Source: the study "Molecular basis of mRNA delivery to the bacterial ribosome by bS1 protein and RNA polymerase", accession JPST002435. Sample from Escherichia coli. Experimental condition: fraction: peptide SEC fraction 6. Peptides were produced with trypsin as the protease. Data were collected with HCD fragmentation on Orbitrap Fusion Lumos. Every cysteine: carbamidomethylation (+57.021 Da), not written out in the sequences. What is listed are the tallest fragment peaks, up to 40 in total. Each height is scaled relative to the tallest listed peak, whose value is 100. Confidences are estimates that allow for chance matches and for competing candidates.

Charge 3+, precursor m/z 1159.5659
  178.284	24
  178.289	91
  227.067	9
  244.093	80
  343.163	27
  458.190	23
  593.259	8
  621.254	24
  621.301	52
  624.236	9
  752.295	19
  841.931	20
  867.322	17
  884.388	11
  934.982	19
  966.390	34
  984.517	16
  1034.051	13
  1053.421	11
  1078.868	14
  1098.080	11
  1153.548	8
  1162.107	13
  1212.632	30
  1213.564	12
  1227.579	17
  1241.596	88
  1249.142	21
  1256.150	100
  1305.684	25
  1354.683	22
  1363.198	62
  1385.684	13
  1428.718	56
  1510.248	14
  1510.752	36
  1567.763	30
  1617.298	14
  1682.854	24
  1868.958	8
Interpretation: no reliable match
Measured neutral mass: 3475.676 Da